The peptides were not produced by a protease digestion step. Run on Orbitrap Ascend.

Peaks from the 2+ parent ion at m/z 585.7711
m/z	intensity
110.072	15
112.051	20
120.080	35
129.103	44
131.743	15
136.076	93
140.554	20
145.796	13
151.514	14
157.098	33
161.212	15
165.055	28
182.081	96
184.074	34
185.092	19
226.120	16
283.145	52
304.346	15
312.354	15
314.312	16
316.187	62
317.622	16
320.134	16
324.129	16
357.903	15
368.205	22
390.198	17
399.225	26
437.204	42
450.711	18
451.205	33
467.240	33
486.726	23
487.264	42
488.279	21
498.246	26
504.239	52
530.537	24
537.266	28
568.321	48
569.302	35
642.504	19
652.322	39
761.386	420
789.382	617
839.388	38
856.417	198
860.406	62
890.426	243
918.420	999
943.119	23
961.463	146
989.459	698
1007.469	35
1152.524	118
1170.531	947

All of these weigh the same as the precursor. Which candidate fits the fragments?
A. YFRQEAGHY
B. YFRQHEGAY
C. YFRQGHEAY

C, which is YFRQGHEAY.

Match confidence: very high
Ions assigned: 110.072 -> imm(H), 120.080 -> imm(F), 136.076 -> imm(Y), 182.081 -> y1, 283.145 -> a2, 324.129 -> int GHE, 450.711 -> b7-H2O++, 451.205 -> b7-NH3++, 467.240 -> b3, 486.726 -> b8-NH3++, 504.239 -> y8++, 652.322 -> b5, 761.386 -> a6, 789.382 -> b6, 860.406 -> y7, 890.426 -> a7, 918.420 -> b7, 961.463 -> a8, 989.459 -> b8, 1007.469 -> y8, 1170.531 -> precursor